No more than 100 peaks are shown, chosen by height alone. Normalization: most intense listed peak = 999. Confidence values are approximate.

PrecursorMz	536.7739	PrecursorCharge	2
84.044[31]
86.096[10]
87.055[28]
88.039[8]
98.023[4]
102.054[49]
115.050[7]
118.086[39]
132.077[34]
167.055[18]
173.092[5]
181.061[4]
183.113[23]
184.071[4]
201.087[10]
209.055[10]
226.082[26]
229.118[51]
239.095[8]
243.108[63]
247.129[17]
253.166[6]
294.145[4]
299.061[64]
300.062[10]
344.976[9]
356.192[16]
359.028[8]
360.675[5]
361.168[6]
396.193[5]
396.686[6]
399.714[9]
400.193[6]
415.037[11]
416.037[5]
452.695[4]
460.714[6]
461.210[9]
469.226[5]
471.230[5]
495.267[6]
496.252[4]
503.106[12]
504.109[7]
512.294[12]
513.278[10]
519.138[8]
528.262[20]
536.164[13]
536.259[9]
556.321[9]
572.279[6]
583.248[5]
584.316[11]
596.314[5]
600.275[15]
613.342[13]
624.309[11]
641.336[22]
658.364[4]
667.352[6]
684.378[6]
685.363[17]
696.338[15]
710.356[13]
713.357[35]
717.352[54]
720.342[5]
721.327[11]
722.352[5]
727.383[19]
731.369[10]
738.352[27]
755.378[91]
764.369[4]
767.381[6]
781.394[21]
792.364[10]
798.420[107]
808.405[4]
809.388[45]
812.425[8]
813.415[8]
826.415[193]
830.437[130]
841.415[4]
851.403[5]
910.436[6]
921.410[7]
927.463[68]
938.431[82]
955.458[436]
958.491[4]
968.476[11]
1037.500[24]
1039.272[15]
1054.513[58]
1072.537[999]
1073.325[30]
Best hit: NQIRENAEV, probability 99%
Elemental formula: C43H73N15O17
Mass error: +2.2 ppm
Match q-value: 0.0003
From protein: Protein wntless homolog (WLS, Q5T9L3)
Position in protein: 124-132
Protein's organism: Homo sapiens
Observed mass: 1071.533 Da
Matched peaks:
y1: 118.086
y2: 247.129
y6: 717.352
y7: 830.437
y8: 958.491
b2: 243.108
b3: 356.192
b4: 512.294
b5: 641.336
b6: 755.378
b7: 826.415
b8: 955.458
y2-H2O: 229.118
y7-H2O: 812.425
y7-NH3: 813.415
b2-NH3: 226.082
b4-NH3: 495.267
b5-NH3: 624.309
b6-NH3: 738.352
b7-H2O: 808.405
b7-NH3: 809.388
b8-NH3: 938.431
b8-H2O(2+): 469.226
a1: 87.055
a5: 613.342
a6: 727.383
a7: 798.420
a8: 927.463
parent-NH3(2+): 528.262
parent: 1072.537
internal AE-CO: 173.092
internal AE: 201.087
internal REN: 400.193
internal RENA: 471.230
internal IREN: 513.278
immonium E-H2O: 84.044
immonium L/I: 86.096
immonium E: 102.054

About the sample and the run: Sample species: Homo sapiens. These are peptides measured without any protease digest. Mass spectrometer: Orbitrap Fusion.